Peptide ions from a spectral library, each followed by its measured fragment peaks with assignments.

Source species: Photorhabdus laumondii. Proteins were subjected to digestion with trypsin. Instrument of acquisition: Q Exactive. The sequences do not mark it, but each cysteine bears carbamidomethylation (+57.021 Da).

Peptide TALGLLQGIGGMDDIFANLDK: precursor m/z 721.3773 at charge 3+
171.113 = 68 = internal LG
173.092 = 231 = b2
186.088 = 61 = internal QG
201.123 = 73
228.135 = 84 = internal NL
242.150 = 99 = internal LQ
262.140 = 212 = y2
284.197 = 78 = internal LGL
299.172 = 106 = internal LQG
325.187 = 106 = b4-H2O
333.156 = 113 = internal FAN
343.198 = 151 = b4
349.218 = 56
361.118 = 85 = internal GGMD
362.099 = 55 = internal MDD
375.224 = 117 = y3
412.257 = 59 = internal GLLQ
428.287 = 102 = a5
438.272 = 130 = b5-H2O
456.282 = 246 = b5
476.144 = 130
489.267 = 271 = y4
551.356 = 99 = b6-H2O
560.305 = 455 = y5
561.319 = 99
569.367 = 109 = b6
697.426 = 94 = b7
707.373 = 1000 = y6
736.435 = 147 = b8-H2O
754.447 = 236 = b8
820.458 = 196 = y7
867.528 = 78 = b9
935.483 = 216 = y8
981.575 = 81 = b11
1050.511 = 357 = y9
1181.557 = 71 = y10
1238.581 = 126 = y11
1295.595 = 417 = y12
1342.668 = 77 = b14
1466.693 = 56
How sure: confident

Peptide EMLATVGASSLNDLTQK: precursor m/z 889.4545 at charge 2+
147.113 = 37 = y1
185.093 = 42
233.096 = 153 = a2
258.145 = 37 = y2-NH3
261.091 = 373 = b2
268.166 = 100 = internal LAT-H2O
275.171 = 50 = y2
286.176 = 43 = internal LAT
328.169 = 46
356.164 = 204 = b3-H2O
360.158 = 37
374.174 = 206 = b3
376.220 = 138 = y3
399.206 = 54
417.217 = 35 = a4
427.200 = 60 = b4-H2O
443.196 = 47
445.211 = 82 = b4
489.304 = 87 = y4
510.238 = 133
528.249 = 202 = b5-H2O
546.258 = 64 = b5
556.281 = 74
599.323 = 39
604.329 = 55 = y5
609.307 = 40
627.319 = 117 = b6-H2O
684.337 = 60 = b7-H2O
718.373 = 120 = y6
755.377 = 40 = b8-H2O
831.456 = 84 = y7
918.490 = 160 = y8
1005.522 = 314 = y9
1076.561 = 188 = y10
1115.569 = 61 = y11-H2O
1133.581 = 1000 = y11
1232.650 = 287 = y12
1242.559 = 51
1333.698 = 296 = y13
1404.737 = 136 = y14
How sure: confident

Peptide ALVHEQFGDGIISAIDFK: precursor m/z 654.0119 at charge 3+
143.118 = 90
147.113 = 94 = y1
157.134 = 117 = a2
173.129 = 79 = internal IS-CO
185.129 = 79 = b2
199.181 = 65
201.124 = 99 = internal IS
230.077 = 56 = internal GDG
233.165 = 54
235.108 = 58
254.150 = 62 = internal ISA-H2O
272.161 = 83 = internal ISA
294.182 = 454 = y2
297.156 = 64
300.155 = 57 = internal AID
330.182 = 67
348.192 = 53
387.189 = 99 = internal SAID
399.221 = 64 = internal DGII
409.208 = 278 = y3
421.256 = 95 = b4
499.239 = 54 = b9^2
500.271 = 69
522.294 = 150 = y4
527.753 = 62 = b10^2
534.253 = 58
550.300 = 152 = b5
561.291 = 85
593.330 = 252 = y5
678.357 = 263 = b6
680.362 = 1000 = y6
751.368 = 69
793.446 = 911 = y7
825.426 = 201 = b7
882.453 = 63 = b8
963.551 = 57 = y9
997.475 = 117 = b9
1054.497 = 884 = b10
1139.582 = 99 = a11
1167.580 = 286 = b11
How sure: confident

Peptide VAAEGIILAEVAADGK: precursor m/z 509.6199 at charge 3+
120.081 = 334
129.102 = 162 = y1-H2O
132.102 = 268
143.118 = 399 = a2
157.134 = 180 = internal LA-CO
171.113 = 441 = b2
173.092 = 178 = internal AE-CO
185.129 = 212 = internal LA
201.087 = 408 = internal AE
204.134 = 628 = y2
217.134 = 276
245.129 = 275
258.109 = 213 = internal AEG
279.171 = 191
284.197 = 142 = internal GII
300.156 = 250 = internal EGI
319.161 = 498 = y3
329.146 = 136 = internal AAEG
371.192 = 242 = b4
376.227 = 288
390.198 = 490 = y4
414.237 = 175
428.214 = 214 = b5
442.228 = 384
461.235 = 1000 = y5
513.306 = 285 = a6
541.298 = 738 = b6
555.312 = 227
560.304 = 675 = y6
567.270 = 260
595.320 = 467
625.295 = 179
654.383 = 518 = b7
671.334 = 143 = y7-H2O
680.354 = 135
689.346 = 654 = y7
708.407 = 136
760.384 = 932 = y8
822.431 = 152
873.469 = 377 = y9
How sure: confident

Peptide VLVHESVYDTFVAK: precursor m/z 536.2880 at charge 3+
119.050 = 55
120.081 = 213 = F immonium
129.103 = 125 = y1-H2O
130.087 = 74 = y1-NH3
136.076 = 1000 = Y immonium
147.113 = 152 = y1
166.061 = 65
185.165 = 341 = a2
187.072 = 67
213.160 = 120 = b2
217.137 = 73
218.150 = 311 = y2
237.135 = 209 = internal VH
249.124 = 75 = internal TF
267.109 = 111 = internal HE
279.097 = 79 = internal YD
317.219 = 208 = y3
346.140 = 109 = internal DTF-H2O
350.219 = 71 = internal LVH
364.151 = 88 = internal DTF
366.178 = 89 = internal VHE
368.721 = 82
435.196 = 83
449.288 = 65 = b4
453.209 = 85 = internal VHES
463.220 = 64 = internal DTFV
464.287 = 128 = y4
534.262 = 56
565.336 = 242 = y5
578.331 = 112 = b5
647.352 = 246 = b6-H2O
648.318 = 188 = y11^2
665.362 = 340 = b6
680.362 = 424 = y6
697.852 = 61 = y12^2
746.420 = 217 = b7-H2O
764.432 = 139 = b7
843.425 = 288 = y7
1029.526 = 84 = y9
1158.571 = 110 = y10
How sure: confident